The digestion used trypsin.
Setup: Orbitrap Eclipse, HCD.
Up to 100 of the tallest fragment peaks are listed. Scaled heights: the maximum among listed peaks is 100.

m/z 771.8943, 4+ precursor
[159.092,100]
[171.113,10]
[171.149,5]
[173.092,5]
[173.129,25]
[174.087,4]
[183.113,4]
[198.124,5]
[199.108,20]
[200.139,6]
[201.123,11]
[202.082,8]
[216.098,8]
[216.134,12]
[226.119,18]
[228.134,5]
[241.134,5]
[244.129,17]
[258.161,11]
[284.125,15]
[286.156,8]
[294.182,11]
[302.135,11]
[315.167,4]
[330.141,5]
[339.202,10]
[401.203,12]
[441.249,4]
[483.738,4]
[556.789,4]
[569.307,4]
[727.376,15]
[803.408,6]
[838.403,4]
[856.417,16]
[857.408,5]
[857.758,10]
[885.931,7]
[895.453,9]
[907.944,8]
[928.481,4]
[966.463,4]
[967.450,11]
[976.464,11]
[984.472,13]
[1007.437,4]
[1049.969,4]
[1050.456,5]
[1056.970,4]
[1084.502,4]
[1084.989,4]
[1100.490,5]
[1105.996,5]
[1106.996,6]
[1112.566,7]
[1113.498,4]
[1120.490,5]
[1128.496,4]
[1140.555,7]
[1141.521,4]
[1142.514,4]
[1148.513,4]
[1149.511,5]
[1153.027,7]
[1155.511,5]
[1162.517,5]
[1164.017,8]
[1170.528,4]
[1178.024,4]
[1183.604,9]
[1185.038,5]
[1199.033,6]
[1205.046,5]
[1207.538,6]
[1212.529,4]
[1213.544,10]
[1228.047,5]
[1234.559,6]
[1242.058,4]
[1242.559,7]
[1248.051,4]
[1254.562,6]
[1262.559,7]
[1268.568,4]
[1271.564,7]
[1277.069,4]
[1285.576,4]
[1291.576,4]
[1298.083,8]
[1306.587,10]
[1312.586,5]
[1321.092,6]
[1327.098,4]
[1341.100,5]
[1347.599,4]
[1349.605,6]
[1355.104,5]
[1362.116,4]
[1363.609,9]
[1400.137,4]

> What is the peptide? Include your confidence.
ATEVIYKNTLHC[Carbamidomethyl]WATIAKQEGTGAFFK 99%

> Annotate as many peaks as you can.
y2 294.182
y3 441.249
y5 569.307
y7 727.376
y8 856.417
y9 984.472
y10 1112.566
y10 2+ 556.789
y11 1183.604
y16 2+ 907.944
y17 2+ 976.464
y20 2+ 1140.555
y21 3+ 803.408
y22 3+ 857.758
y23 3+ 895.453
y24 3+ 928.481
b2 173.092
b3 302.135
b4 401.203
y8-H2O 838.403
y9-H2O 966.463
y9-NH3 967.450
y9-H2O 2+ 483.738
b3-H2O 284.125
b15-H2O 2+ 885.931
internal GTG 216.098
immonium W 159.092

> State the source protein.
ADP,ATP carrier protein (sesB, Q26365), residues 260 to 286.

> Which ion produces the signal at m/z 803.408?
The m/z 803.408 peak is y21 3+, meaning the last 21 residues (KNTLHCWATIAKQEGTGAFFK), charge 3+.